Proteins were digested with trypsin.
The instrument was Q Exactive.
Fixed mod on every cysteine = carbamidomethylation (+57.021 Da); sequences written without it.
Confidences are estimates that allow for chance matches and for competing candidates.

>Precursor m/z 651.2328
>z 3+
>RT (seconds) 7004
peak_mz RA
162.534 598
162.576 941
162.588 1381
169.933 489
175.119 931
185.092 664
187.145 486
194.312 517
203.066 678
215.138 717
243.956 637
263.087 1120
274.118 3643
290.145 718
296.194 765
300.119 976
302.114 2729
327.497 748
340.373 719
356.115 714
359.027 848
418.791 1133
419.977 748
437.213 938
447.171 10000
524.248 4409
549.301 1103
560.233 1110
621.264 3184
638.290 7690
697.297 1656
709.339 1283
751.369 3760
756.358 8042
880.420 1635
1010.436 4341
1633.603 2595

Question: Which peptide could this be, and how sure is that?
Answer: {"DWEDDS(ph)DEELNSFDR": "99%"}

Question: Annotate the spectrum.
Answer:
m/z 175.12: y1
m/z 274.12: a2
m/z 290.15: y2
m/z 302.11: b2
m/z 437.21: y3
m/z 524.25: y4
m/z 621.26: y5-NH3
m/z 638.29: y5
m/z 751.37: y6
m/z 880.42: y7

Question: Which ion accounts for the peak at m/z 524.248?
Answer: The ion at m/z 524.248 is y4, corresponding to the last 4 residues (SFDR), charge 1+.

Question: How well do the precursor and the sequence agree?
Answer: Expected m/z 651.2337; deviation -1.4 ppm.

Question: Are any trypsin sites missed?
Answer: No missed sites.

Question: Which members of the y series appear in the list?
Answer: y1, y2, y3, y4, y5, y6 and y7.